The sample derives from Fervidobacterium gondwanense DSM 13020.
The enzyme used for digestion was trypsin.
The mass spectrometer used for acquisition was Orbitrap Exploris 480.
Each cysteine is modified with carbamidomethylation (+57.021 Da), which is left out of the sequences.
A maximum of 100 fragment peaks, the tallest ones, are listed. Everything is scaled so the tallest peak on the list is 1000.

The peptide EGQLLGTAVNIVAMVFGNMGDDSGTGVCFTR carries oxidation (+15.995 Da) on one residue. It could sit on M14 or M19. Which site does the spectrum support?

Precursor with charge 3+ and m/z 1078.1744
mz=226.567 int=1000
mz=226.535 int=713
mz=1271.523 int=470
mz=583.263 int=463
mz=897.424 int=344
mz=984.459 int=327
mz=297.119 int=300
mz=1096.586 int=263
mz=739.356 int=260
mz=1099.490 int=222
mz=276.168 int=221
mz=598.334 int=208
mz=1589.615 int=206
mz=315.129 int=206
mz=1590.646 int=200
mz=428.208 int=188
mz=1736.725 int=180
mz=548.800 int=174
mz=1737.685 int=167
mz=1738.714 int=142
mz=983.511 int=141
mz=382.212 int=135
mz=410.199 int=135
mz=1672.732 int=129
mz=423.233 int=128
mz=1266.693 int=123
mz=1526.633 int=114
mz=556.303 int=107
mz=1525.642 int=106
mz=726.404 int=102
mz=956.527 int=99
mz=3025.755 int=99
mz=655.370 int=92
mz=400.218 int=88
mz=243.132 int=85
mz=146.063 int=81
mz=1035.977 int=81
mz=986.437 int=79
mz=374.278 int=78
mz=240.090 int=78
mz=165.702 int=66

Evidence: y15 at 1589.615 and y16 at 1736.725. Fits M19. Does not fit M14. The modification is located at M19, i.e. EGQLLGTAVNIVAMVFGNM[Oxidation]GDDSGTGVCFTR.

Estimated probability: 0.95
Interpreted peaks:
276.168,y2
297.119,b3-H2O
315.129,b3
400.218,a4
410.199,b4-H2O
423.233,y3
428.208,b4
583.263,y4
739.356,y6
897.424,y8
983.511,b10
984.459,y9
1096.586,b11
1099.490,y10
1266.693,b13
1271.523,y12
1589.615,y15
1736.725,y16